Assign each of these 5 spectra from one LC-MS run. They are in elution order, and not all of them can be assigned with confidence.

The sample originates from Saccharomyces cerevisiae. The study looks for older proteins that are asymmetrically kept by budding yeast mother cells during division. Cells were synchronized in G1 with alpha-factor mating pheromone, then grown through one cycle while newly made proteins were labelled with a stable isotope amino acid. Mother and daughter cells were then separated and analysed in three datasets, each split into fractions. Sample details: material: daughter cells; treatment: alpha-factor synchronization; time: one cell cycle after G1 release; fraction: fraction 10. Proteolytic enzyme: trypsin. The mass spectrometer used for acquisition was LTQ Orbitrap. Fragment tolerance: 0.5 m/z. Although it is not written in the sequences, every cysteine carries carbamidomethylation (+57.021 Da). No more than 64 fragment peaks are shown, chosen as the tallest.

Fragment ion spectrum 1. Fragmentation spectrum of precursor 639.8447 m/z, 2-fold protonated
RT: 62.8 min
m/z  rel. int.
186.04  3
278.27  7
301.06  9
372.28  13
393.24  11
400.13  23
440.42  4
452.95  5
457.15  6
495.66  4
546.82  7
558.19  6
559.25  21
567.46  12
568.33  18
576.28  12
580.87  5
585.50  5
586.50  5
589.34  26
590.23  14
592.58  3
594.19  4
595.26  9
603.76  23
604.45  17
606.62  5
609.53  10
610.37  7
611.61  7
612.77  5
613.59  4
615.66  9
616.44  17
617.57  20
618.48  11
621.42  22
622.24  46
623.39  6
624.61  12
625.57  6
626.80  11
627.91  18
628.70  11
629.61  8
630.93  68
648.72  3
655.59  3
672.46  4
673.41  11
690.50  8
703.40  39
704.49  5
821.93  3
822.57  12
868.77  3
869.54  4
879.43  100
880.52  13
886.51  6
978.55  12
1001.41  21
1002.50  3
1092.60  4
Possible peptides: {"VSNVGLNPVDMK[Label:13C(6)]": 0.99}
Modified residues: a heavy SILAC label on K12
Error: +0.3 ppm
Annotation:
| m/z | ion |
|---|---|
| 301.06 | b3 |
| 372.28 | a4 |
| 400.13 | b4 |
| 457.15 | b5 |
| 546.82 | y10++ |
| 595.26 | y5 |
| 630.93 | p-H2O++ |
| 822.57 | y7 |
| 879.43 | y8 |
| 880.52 | b9 |
| 978.55 | y9 |
| 1092.60 | y10 |

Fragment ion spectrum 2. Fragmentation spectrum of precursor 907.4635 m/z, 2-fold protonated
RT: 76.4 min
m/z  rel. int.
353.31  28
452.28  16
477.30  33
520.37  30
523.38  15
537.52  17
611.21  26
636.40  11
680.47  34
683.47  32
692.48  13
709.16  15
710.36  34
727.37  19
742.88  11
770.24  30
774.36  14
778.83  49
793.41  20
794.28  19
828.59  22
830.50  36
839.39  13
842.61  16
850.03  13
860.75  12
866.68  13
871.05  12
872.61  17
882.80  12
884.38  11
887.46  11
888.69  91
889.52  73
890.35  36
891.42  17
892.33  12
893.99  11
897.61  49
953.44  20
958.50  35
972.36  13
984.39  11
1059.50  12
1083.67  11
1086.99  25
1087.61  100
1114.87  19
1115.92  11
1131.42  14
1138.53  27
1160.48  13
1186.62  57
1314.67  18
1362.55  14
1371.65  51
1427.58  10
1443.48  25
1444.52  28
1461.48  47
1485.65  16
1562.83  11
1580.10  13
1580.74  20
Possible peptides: {"SAVANGQVEQFCAVLSK[Label:13C(6)]": 0.99}
Modified residues: a heavy SILAC label on K17
Error: -0.6 ppm
Annotation:
| m/z | ion |
|---|---|
| 353.31 | y3 |
| 452.28 | y4 |
| 523.38 | y5 |
| 611.21 | b7-NH3 |
| 683.47 | y6 |
| 710.36 | b8-NH3 |
| 727.37 | b8 |
| 778.83 | y14++ |
| 828.59 | y15++ |
| 830.50 | y7 |
| 839.39 | b9-NH3 |
| 958.50 | y8 |
| 984.39 | b10 |
| 1087.61 | y9 |
| 1131.42 | b11 |
| 1186.62 | y10 |
| 1314.67 | y11 |
| 1362.55 | b13 |
| 1371.65 | y12 |
| 1485.65 | y13 |

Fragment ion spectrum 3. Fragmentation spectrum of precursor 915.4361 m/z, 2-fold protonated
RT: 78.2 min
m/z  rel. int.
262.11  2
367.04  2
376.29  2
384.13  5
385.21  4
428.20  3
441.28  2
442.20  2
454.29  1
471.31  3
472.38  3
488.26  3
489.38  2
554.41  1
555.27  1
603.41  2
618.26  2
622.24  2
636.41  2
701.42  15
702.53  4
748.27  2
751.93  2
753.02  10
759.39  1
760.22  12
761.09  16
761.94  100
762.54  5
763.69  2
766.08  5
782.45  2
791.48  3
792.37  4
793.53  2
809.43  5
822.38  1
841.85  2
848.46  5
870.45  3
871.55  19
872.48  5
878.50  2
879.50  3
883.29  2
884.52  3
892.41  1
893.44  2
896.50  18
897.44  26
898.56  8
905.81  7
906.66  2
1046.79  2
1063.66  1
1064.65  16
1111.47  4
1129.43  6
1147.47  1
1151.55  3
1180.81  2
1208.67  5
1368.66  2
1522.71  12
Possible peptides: {"FCPGCGSPLFPVEAGTK[Label:13C(6)]": 0.90}
Modified residues: a heavy SILAC label on K17
Error: -0.4 ppm
Annotation:
| m/z | ion |
|---|---|
| 622.24 | b5 |
| 748.27 | b7-H2O |
| 753.02 | y15-H2O++ |
| 761.94 | y15++ |
| 766.08 | b7 |
| 841.85 | y16++ |
| 1064.65 | y10 |
| 1151.55 | y11 |
| 1208.67 | y12 |
| 1522.71 | y15 |

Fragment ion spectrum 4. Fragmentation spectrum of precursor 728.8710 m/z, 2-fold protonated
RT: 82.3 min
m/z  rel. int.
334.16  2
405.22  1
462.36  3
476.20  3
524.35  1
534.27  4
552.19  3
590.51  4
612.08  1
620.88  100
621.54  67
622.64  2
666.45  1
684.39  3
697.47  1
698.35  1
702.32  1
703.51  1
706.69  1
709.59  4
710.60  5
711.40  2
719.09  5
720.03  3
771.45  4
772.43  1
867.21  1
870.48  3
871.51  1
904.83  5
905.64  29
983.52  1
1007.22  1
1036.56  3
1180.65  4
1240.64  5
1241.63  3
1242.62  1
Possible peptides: {"FEGSMPVLQTWR[Label:13C(6)]": 0.85, "other": 0.15}
Modified residues: a heavy SILAC label on R12
Error: -0.1 ppm
Annotation:
| m/z | ion |
|---|---|
| 334.16 | b3 |
| 534.27 | b5-H2O |
| 552.19 | b5 |
| 709.59 | y5 |
| 905.64 | y7 |
| 1036.56 | y8 |
| 1180.65 | y10 |

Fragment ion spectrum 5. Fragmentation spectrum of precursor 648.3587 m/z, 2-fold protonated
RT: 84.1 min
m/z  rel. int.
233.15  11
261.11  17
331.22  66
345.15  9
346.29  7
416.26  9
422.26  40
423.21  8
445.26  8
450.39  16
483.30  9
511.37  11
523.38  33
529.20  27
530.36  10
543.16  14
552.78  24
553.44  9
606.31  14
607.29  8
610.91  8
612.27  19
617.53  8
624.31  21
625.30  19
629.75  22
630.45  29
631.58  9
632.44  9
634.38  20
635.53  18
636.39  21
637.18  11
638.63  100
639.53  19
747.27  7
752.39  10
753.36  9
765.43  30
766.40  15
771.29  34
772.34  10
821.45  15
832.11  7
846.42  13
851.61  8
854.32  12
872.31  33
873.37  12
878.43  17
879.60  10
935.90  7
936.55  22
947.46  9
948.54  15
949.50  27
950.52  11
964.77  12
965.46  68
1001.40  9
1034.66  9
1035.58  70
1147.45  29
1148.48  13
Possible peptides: {"FIVDGQWLPSK[Label:13C(6)]": 0.80, "other": 0.20}
Annotation:
| m/z | ion |
|---|---|
| 233.15 | a2 |
| 261.11 | b2 |
| 450.39 | y4 |
| 636.39 | y5 |
| 747.27 | y6-NH3 |
| 821.45 | y7 |
| 846.42 | b7 |
| 936.55 | y8 |
| 1035.58 | y9 |